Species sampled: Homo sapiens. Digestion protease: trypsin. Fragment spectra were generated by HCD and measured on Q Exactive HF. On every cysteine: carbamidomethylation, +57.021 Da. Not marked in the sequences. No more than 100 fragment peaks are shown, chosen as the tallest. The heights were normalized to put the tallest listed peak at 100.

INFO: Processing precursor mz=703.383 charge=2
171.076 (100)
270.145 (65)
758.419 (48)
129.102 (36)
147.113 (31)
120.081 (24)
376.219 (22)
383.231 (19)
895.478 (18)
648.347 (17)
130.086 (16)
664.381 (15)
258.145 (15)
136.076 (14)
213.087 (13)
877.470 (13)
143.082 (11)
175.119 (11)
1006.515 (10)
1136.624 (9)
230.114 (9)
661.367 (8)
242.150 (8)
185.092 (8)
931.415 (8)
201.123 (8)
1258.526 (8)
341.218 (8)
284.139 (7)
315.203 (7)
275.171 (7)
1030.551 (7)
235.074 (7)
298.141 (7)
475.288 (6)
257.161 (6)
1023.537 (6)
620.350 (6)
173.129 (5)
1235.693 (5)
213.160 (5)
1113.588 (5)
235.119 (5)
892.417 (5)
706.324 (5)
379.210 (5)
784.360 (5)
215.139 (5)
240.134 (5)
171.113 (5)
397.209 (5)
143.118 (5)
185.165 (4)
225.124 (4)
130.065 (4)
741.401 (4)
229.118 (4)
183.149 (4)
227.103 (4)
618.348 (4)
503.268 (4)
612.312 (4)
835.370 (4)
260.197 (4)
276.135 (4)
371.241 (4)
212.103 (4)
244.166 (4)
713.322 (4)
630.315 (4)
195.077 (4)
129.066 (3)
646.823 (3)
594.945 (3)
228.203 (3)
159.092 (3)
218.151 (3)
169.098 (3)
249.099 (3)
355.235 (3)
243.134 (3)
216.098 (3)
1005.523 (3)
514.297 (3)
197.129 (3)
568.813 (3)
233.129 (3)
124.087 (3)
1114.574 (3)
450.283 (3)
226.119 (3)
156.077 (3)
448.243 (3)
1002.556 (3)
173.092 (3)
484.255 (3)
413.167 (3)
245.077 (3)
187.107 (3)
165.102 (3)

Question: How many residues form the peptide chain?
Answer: 11 residues in total.

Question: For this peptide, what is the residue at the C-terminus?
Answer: K, that is, lysine.

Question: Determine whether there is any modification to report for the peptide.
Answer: Yes. To be listed: acetylation on the N-terminus.

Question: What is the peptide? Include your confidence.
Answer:
- [Acetyl]-QVLQHPWVTQK	0.90

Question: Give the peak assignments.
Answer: 129.102 [y1-H2O] | 130.086 [y1-NH3] | 143.082 [a1] | 147.113 [y1] | 159.092 [imm W] | 171.076 [b1] | 173.129 [int VT-CO] | 185.165 [int VL-CO] | 201.123 [int VT] | 212.103 [int TQ-H2O] | 213.160 [int VL] | 230.114 [int TQ] | 235.119 [int HP] | 242.150 [a2] | 257.161 [y2-H2O] | 258.145 [y2-NH3] | 270.145 [b2] | 275.171 [y2] | 284.139 [int PW] | 341.218 [int VLQ] | 355.235 [a3] | 376.219 [y3] | 379.210 [int LQH] | 383.231 [b3] | 448.243 [y7^2] | 475.288 [y4] | 484.255 [int PWVT] | 503.268 [y8-H2O^2] | 568.813 [y9^2] | 612.312 [int PWVTQ] | 618.348 [y10^2] | 620.350 [a5] | 648.347 [b5] | 661.367 [y5] | 758.419 [y6] | 877.470 [y7-H2O] | 895.478 [y7] | 1002.556 [a8] | 1005.523 [y8-H2O] | 1006.515 [y8-NH3] | 1023.537 [y8] | 1030.551 [b8] | 1113.588 [b9-H2O] | 1114.574 [b9-NH3] | 1136.624 [y9] | 1235.693 [y10]

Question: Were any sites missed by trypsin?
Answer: There are none.

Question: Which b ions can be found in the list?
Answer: b1, b2, b3, b5 and b8.

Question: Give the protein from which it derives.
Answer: Ribosomal protein S6 kinase alpha-1 (RPS6KA1, Q15418), residues 668 to 678.